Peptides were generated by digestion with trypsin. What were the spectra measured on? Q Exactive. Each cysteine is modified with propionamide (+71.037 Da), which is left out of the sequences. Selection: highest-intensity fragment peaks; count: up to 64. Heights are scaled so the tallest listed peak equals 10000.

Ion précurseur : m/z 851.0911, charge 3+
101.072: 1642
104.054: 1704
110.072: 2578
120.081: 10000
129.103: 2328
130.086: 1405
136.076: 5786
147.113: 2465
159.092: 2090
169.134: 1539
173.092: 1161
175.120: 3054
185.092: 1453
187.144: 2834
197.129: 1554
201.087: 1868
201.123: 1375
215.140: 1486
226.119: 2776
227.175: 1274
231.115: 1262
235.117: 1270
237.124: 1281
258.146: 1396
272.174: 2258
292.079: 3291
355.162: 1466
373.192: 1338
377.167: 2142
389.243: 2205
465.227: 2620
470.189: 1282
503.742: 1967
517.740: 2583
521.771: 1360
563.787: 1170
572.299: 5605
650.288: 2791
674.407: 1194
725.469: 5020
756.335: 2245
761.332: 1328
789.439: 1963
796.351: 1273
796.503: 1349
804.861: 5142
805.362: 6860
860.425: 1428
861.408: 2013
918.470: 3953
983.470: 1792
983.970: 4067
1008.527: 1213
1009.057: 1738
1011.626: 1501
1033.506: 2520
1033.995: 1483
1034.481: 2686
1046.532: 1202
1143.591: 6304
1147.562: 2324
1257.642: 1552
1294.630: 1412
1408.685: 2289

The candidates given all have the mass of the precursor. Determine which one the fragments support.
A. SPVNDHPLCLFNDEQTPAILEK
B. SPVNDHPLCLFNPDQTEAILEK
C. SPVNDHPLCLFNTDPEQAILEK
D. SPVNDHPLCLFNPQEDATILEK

Option D, SPVNDHPLCLFNPQEDATILEK. Count the b and y ions that match: 13 for A, 14 for B, 15 for C and 17 for D.

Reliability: 0.99
Assignments:
147.11  y1
389.24  y3
674.41  y6
789.44  y7
918.47  y8
1046.53  y9
1143.59  y10
572.30  y10++
1257.64  y11
185.09  b2
650.29  b6
860.43  b8
1034.48  b9
517.74  b9++
1147.56  b10
1294.63  b11
1408.69  b12
129.10  y1-H2O
130.09  y1-NH3
258.15  y2-H2O
563.79  y10-NH3++
355.16  internal-PQE
470.19  internal-PQED
101.07  immonium Q
110.07  immonium H
120.08  immonium F